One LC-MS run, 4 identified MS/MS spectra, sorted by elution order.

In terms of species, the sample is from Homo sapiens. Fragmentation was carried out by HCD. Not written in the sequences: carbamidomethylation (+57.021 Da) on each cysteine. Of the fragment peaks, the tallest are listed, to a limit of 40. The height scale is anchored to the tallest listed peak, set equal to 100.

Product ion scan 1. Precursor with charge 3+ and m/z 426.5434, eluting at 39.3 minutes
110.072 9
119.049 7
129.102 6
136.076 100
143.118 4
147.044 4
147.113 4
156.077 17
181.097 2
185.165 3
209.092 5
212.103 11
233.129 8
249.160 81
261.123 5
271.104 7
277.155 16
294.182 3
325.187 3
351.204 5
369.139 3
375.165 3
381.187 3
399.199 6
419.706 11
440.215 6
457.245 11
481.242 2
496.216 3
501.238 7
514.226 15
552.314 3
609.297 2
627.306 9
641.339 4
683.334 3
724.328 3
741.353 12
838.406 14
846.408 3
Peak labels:
| m/z | ion |
|---|---|
| 136.08 | immonium Y |
| 249.16 | a2 |
| 156.08 | y1 |
| 277.16 | b2 |
| 514.23 | y4 |
| 838.41 | y7 |
| 741.35 | y6 |
| 212.10 | internal PN |
| 419.71 | y7^2+ |
| 627.31 | y5 |
| 110.07 | immonium H |
| 233.13 | internal YP-28 |
| 501.24 | y8^2+ |
| 271.10 | y2 |
| 399.20 | y3 |
| 440.22 | b3 |
| 261.12 | internal YP |
| 724.33 | y6-17 |
| 325.19 | internal PNI |
| 496.22 | y4-18 |
| 375.17 | internal YPN |
| 381.19 | y3-18 |
| 683.33 | internal PNIDKD |
| 609.30 | y5-18 |
Top candidate: YLYPNIDKDH (99%)
Precursor mass error: -0.3 ppm; Bonds covered: 8 of 9; Residues whose order the peaks leave open: Y1-L2

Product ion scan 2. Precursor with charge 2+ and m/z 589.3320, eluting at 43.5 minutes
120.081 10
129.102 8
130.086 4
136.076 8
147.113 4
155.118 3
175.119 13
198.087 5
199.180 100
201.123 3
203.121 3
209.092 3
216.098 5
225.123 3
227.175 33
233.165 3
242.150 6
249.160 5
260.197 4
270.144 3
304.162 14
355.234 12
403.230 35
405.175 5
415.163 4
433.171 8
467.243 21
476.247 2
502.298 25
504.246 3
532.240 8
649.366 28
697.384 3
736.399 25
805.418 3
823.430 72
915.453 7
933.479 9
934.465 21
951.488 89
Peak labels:
| m/z | ion |
|---|---|
| 199.18 | a2 |
| 951.49 | y8 |
| 823.43 | y7 |
| 403.23 | y3 |
| 227.18 | b2 |
| 649.37 | y5 |
| 736.40 | y6 |
| 502.30 | y4 |
| 934.47 | y8-17 |
| 467.24 | y8-18^2+ |
| 304.16 | y2 |
| 175.12 | y1 |
| 355.23 | b3 |
| 120.08 | immonium F |
| 933.48 | y8-18 |
| 242.15 | internal IQ |
| 198.09 | internal QS-18 |
| 216.10 | internal QS |
| 805.42 | y7-18 |
| 476.25 | y8^2+ |
Top candidate: LIQSSFVVER (99%)
Precursor mass error: -0.7 ppm; Bonds covered: 8 of 9; Residues whose order the peaks leave open: none

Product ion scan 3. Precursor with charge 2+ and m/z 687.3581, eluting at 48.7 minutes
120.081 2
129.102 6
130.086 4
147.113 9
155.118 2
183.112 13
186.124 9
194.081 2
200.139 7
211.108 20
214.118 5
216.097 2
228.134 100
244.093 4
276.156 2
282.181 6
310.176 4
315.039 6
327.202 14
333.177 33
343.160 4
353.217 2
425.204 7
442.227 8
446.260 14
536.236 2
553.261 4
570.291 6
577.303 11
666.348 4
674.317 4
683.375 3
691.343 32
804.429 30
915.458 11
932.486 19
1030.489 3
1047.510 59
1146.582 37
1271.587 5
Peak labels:
| m/z | ion |
|---|---|
| 228.13 | b2 |
| 1047.51 | y9 |
| 1146.58 | y10 |
| 333.18 | y3 |
| 691.34 | y6 |
| 804.43 | y7 |
| 211.11 | b2-17 |
| 932.49 | y8 |
| 327.20 | b3 |
| 446.26 | y4 |
| 915.46 | y8-17 |
| 577.30 | y5 |
| 147.11 | y1 |
| 186.12 | internal NV-28 |
| 442.23 | b4 |
| 200.14 | a2 |
| 425.20 | b4-17 |
| 570.29 | b5 |
| 129.10 | y1-18 |
| 214.12 | internal NV |
| 130.09 | y1-17 |
| 553.26 | b5-17 |
| 666.35 | b6-17 |
| 674.32 | y6-17 |
| 310.18 | b3-17 |
| 343.16 | internal VDQ |
| 244.09 | internal DQ |
| 683.38 | b6 |
| 1030.49 | y9-17 |
| 276.16 | y2 |
| 216.10 | internal DQ-28 |
Top candidate: LNVDQLNMLGEK (99%)
Precursor mass error: -0.3 ppm; Bonds covered: 10 of 11; Residues whose order the peaks leave open: L1-N2

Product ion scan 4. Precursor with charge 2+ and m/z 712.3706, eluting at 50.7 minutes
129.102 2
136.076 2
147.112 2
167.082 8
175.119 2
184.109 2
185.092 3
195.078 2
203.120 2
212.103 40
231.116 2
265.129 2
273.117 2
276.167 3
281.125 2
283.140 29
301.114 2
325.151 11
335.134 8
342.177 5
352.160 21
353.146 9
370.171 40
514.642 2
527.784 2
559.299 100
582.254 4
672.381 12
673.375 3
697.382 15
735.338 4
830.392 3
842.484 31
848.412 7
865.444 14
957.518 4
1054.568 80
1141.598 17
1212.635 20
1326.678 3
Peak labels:
| m/z | ion |
|---|---|
| 559.30 | y4 |
| 1054.57 | y9 |
| 212.10 | b2 |
| 370.17 | b4 |
| 842.48 | y7 |
| 283.14 | b3 |
| 352.16 | b4-18 |
| 1212.64 | y11 |
| 1141.60 | y10 |
| 865.44 | b9 |
| 672.38 | y5 |
| 353.15 | b4-17 |
| 167.08 | internal SP-18 |
| 848.41 | b9-17 |
| 342.18 | a4 |
| 582.25 | b6 |
| 957.52 | y8 |
| 1326.68 | y12 |
| 276.17 | y2 |
| 185.09 | internal SP |
| 265.13 | b3-18 |
| 175.12 | y1 |
| 527.78 | y9^2+ |
| 195.08 | b2-17 |
| 273.12 | internal NAS |
| 184.11 | a2 |
Top candidate: PNASPDGLIPWTR (99%)
Precursor mass error: +0.8 ppm; Bonds covered: 10 of 12; Residues whose order the peaks leave open: G7-L8, P10-W11